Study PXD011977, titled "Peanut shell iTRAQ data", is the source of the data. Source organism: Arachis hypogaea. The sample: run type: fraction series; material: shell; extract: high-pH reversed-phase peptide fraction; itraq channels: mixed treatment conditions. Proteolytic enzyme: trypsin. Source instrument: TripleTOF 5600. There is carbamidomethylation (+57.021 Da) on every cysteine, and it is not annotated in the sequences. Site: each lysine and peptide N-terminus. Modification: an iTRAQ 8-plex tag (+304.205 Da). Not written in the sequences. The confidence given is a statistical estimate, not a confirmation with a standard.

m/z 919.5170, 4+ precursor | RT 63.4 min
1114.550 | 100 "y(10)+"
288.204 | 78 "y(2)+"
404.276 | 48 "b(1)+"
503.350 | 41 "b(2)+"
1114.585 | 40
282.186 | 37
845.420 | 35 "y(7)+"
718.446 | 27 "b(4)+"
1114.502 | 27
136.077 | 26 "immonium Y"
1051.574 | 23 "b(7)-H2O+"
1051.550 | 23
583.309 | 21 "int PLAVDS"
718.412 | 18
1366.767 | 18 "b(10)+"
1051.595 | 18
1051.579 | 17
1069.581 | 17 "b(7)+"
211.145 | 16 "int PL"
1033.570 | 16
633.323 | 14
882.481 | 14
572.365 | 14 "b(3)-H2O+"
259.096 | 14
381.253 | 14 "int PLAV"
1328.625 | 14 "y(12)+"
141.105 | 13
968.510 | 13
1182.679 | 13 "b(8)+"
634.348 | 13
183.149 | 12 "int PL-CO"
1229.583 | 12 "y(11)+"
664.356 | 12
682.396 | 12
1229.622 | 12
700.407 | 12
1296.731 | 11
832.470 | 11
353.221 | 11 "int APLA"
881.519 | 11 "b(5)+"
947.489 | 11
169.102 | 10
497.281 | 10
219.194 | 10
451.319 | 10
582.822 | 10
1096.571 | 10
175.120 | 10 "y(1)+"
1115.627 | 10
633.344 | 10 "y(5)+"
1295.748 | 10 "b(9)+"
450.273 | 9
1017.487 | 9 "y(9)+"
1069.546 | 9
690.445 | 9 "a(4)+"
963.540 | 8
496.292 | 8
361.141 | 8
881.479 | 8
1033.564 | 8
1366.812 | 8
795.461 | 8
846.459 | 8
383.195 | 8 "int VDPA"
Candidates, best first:
#1 VVSQYSTLLAPLAVDSVLSVVDPATPDMVDLR	almost certain
Modifications: only the fixed ones
Calculated mass: 3673.9795 Da
Mass error: +16.1 ppm
Share of listed intensity explained: 54%
Bond coverage: 16 of 31
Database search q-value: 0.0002
Order not fixed by the main ion series: S3-Q4, S6-T7, P11-V20, A24-T25, P26-D27, M28-D30